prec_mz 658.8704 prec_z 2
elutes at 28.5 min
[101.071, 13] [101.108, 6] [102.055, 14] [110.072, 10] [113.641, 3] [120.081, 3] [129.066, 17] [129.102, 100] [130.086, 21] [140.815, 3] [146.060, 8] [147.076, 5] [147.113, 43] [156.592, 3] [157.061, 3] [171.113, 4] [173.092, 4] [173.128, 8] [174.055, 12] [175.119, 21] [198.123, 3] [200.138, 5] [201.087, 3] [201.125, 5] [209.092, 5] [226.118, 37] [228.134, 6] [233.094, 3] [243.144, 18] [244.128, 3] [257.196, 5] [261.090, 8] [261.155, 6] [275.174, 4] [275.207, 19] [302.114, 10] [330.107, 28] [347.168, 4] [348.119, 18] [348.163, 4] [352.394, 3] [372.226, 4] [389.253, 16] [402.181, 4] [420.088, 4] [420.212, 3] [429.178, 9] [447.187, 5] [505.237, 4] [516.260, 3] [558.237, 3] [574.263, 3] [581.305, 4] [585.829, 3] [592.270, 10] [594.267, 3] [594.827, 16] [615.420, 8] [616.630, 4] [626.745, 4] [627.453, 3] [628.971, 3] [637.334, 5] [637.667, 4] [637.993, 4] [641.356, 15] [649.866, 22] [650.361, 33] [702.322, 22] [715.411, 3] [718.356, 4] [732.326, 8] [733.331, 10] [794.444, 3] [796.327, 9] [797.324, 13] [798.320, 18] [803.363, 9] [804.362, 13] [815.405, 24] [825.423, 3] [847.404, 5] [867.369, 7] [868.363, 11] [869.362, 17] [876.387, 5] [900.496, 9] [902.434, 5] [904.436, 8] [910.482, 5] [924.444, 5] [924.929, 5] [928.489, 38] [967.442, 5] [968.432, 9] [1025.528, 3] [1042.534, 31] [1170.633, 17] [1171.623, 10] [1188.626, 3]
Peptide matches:
- EMVRADLINKK (prob. 99%)
Modifications: none; Calculated mass: 1315.7282 Da; Precursor error: -1.5 ppm; Bond coverage: 7 of 10; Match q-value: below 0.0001; From protein: Phenylalanine--tRNA ligase beta subunit (FARSB, Q9NSD9); Position in protein: 307-317; Observed mass: 1315.726 Da; Order not shown by the fragments: E1-M2, V3-R4, A5-D6
Fragment annotation:
m/z 101.108: Imm-K
m/z 102.055: a(1)
m/z 129.102: y(1)-H2O
m/z 130.086: y(1)-NH3
m/z 147.113: y(1)
m/z 233.094: a(2)
m/z 257.196: y(2)-H2O
m/z 261.090: b(2)
m/z 275.207: y(2)
m/z 372.226: y(3)-NH3
m/z 389.253: y(3)
m/z 516.260: b(4)
m/z 615.420: y(5)
m/z 649.866: p-H2O²⁺
m/z 650.361: p-NH3²⁺
m/z 702.322: b(6)
m/z 815.405: b(7)
m/z 900.496: a(8)
m/z 910.482: b(8)-H2O
m/z 928.489: b(8)
m/z 1042.534: b(9)
m/z 1170.633: b(10)

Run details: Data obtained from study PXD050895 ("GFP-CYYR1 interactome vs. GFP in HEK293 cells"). This sample is of Homo sapiens origin. Sample details: strain: HEK293; material: cell lysate; extract: GFP-Trap affinity pull-down. The peptides result from digestion with trypsin. Peptides were fragmented with HCD and the spectra were recorded on Q Exactive HF-X.